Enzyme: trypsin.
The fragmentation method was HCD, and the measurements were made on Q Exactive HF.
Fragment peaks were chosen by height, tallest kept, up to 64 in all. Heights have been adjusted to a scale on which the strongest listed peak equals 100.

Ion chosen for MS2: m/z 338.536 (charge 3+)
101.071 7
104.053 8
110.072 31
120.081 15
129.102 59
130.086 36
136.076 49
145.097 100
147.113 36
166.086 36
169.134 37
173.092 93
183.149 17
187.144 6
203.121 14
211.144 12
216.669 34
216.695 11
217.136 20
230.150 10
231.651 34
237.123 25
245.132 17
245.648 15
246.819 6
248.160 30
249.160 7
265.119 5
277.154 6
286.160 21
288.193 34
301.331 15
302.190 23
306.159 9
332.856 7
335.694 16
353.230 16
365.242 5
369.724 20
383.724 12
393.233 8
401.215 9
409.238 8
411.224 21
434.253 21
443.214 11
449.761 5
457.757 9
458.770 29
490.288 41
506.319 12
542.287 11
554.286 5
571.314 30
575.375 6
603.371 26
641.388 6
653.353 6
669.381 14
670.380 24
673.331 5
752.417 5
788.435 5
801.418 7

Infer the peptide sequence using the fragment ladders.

Since the precursor at m/z 338.536 has charge 3+, its neutral mass is 1012.586 Da.

y ladder, read from the C-terminal end, beginning with water plus a proton (19.018):
y1 147.113: +128.095 = K
y2 248.160: +101.047 = T
y3 411.224: +163.064 = Y
Interval from the last y ion to the full peptide (MH+): 602.37 = a stretch that the mass alone does not identify

For the b series, read from the N-terminus and start from a proton (1.007):
b 353.230: +352.223 = a stretch that the mass alone does not identify
b 490.288: +137.058 = H
b 603.371: +113.083 = L/I
MH+ minus water minus the last b ion: 392.21 = a stretch that the mass alone does not identify

The steps fix <gap 352.223>HLYTK, where a mass stands for residues that they leave open. Mass does not tell L from I, so L stands for either.

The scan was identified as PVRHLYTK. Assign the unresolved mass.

352.223 Da is PVR, whose residues add up to 352.222.
Its calculated mass is 1012.582 Da, and the precursor gives 1012.586.

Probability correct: 99%
Assignments: 147.113 y1; 248.160 y2; 411.224 y3; 409.238 y6 2+; 458.770 y7 2+; 353.230 b3; 490.288 b4; 245.648 b4 2+; 603.371 b5; 302.190 b5 2+; 383.724 b6 2+; 129.102 y1-H2O; 130.086 y1-NH3; 230.150 y2-H2O; 169.134 a2; 575.375 a5; 332.856 precursor-NH3 3+; 393.233 int. VRH; 506.319 int. VRHL; 110.072 H immonium; 136.076 Y immonium